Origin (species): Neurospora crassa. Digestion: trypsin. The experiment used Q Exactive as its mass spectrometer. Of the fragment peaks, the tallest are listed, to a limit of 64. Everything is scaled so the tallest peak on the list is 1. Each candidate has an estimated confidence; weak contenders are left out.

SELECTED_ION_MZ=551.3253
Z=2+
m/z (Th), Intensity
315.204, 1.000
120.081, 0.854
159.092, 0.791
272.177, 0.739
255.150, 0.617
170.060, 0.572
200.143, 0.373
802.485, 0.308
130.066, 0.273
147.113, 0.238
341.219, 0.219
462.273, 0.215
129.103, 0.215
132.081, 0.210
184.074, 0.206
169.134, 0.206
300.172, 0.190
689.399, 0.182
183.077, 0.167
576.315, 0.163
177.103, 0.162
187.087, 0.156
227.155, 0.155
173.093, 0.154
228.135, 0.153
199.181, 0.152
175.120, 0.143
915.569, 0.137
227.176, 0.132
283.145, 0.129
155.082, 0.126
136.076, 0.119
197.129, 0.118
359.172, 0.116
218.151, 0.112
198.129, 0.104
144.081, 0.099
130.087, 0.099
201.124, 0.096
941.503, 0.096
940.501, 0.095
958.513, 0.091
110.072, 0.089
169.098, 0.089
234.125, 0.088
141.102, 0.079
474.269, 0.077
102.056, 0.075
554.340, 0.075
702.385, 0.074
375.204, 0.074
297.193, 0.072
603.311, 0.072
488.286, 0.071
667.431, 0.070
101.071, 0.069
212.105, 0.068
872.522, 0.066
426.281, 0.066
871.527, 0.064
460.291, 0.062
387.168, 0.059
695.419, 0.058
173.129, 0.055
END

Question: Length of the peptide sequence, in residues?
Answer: 9 residues in total.

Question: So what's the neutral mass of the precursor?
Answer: The neutral mass is 1100.636 Da, from (m/z − 1.00728) × 2.

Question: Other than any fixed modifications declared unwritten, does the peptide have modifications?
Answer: No modification to report.

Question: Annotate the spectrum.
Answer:
147.113 → y1
218.151 → y2
315.204 → y3
462.273 → y4
576.315 → y5
689.399 → y6
802.485 → y7
915.569 → y8
300.172 → b2
129.103 → y1-H2O
130.087 → y1-NH3
201.124 → y2-NH3
297.193 → y3-H2O
272.177 → a2
141.102 → int PA-CO
169.098 → int PA
199.181 → int LL-CO
227.176 → int LL
228.135 → int LN
341.219 → int LLN
359.172 → int NFP
375.204 → int LNF
488.286 → int LLNF
120.081 → imm(F)
159.092 → imm(W)

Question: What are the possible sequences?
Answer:
  WLLLNFPAK 99%

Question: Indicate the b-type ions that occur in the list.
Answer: b2.

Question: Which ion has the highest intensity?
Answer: The peak at m/z 315.204 is assigned to y3, which represents the last 3 residues (PAK), charge 1+.

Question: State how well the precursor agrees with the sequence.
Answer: Calculation gives m/z 551.3264, hence an error of -2.0 ppm.

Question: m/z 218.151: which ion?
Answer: The ion at m/z 218.151 is y2, corresponding to the last 2 residues (AK), charge 1+.